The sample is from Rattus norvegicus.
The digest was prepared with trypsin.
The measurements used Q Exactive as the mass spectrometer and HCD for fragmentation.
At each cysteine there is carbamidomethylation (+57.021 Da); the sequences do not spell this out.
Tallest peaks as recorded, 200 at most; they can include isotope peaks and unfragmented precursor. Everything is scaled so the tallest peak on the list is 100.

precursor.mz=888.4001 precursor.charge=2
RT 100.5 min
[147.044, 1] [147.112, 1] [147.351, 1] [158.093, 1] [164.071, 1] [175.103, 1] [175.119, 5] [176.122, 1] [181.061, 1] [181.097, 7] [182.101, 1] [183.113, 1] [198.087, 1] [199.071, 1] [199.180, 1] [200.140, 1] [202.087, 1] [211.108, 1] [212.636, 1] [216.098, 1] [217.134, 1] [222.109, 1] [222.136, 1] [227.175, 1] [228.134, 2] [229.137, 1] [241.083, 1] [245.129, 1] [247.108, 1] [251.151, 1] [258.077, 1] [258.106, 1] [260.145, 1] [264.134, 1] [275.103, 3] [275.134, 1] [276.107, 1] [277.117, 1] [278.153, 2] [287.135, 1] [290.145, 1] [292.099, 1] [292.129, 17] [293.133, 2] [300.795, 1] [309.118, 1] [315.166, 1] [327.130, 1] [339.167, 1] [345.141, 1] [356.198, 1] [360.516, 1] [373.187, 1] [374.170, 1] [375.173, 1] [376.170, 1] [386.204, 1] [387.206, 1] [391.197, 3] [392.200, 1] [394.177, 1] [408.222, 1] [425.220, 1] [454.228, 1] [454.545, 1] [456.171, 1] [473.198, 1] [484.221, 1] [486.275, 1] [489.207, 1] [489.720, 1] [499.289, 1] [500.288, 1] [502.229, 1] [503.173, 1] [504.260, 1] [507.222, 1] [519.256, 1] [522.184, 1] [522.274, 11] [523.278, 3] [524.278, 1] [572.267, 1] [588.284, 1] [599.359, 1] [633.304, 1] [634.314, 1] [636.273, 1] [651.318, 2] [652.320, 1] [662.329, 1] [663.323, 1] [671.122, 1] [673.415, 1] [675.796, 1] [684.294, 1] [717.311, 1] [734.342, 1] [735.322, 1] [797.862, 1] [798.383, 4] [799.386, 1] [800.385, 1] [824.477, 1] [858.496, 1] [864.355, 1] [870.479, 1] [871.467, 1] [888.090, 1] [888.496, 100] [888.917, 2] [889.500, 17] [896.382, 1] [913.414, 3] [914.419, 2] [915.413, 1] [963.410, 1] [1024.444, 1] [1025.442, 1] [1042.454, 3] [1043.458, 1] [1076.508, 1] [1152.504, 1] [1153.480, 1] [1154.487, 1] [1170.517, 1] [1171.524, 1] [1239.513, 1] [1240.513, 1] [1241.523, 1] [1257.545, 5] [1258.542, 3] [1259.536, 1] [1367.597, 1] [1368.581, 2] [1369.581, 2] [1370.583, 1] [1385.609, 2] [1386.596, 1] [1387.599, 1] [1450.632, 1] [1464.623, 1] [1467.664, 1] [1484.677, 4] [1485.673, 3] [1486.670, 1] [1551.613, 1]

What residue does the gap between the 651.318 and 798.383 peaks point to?
The gap amounts to 147.065; the matching residue is phenylalanine (F) at residue mass 147.068.

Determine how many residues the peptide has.
Peptide length = 14 residues.

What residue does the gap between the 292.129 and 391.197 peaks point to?
Taking the difference yields 99.068, in agreement with valine (V), residue mass 99.068.

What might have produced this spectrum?
  YQVQSQEN(+0.98)FEPFMK (99%)

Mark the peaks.
147.112 is y1, 198.087 is int(QS-H2O), 200.140 is int(QV-CO), 216.098 is int(QS), 217.134 is int(PF-CO), 228.134 is int(QV), 229.137 is int(QV) iso1, 245.129 is int(PF), 258.106 is int(QE), 264.134 is a2, 275.103 is b2-NH3, 276.107 is b2-NH3 iso1, 277.117 is int(FE), 278.153 is y2, 292.129 is b2, 293.133 is b2 iso1, 315.166 is int(VQS), 327.130 is int(SQE-H2O), 345.141 is int(SQE), 373.187 is b3-H2O, 374.170 is b3-NH3, 375.173 is b3-NH3 iso1, 376.170 is int(PFM), 391.197 is b3, 392.200 is b3 iso1, 425.220 is y3, 473.198 is int(QSQE), 502.229 is b4-NH3, 504.260 is y4-H2O, 519.256 is b4, 522.274 is y4, 523.278 is y4 iso1, 524.278 is y4 iso2, 588.284 is b5-H2O, 633.304 is y5-H2O, 634.314 is y5-H2O iso1, 651.318 is y5, 652.320 is y5 iso1, 684.294 is y11-H2O^2+, 717.311 is b6-NH3, 734.342 is b6, 797.862 is y13-H2O^2+, 798.383 is y6, 799.386 is y6 iso1, 800.385 is y6 iso2, 896.382 is y7-NH3, 913.414 is y7, 914.419 is y7 iso1, 1024.444 is y8-H2O, 1025.442 is y8-H2O iso1, 1042.454 is y8, 1043.458 is y8 iso1, 1152.504 is y9-H2O, 1153.480 is y9-NH3, 1154.487 is y9-NH3 iso1, 1170.517 is y9, 1171.524 is y9 iso1, 1257.545 is y10, 1258.542 is y10 iso1, 1259.536 is y10 iso2, 1367.597 is y11-H2O, 1368.581 is y11-NH3, 1369.581 is y11-NH3 iso1, 1370.583 is y11-NH3 iso2, 1385.609 is y11, 1467.664 is y12-NH3, 1484.677 is y12, 1485.673 is y12 iso1, 1486.670 is y12 iso2

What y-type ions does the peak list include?
y1, y2, y3, y4, y5, y6, y7, y8, y9, y10, y11 and y12.

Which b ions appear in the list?
b2, b3, b4 and b6.

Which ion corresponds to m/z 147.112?
The peak at m/z 147.112 is assigned to y1, which represents the last residue (K), charge 1+.

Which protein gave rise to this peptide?
Fatty acid-binding protein, liver (Fabp1, P02692), residues 7 to 20.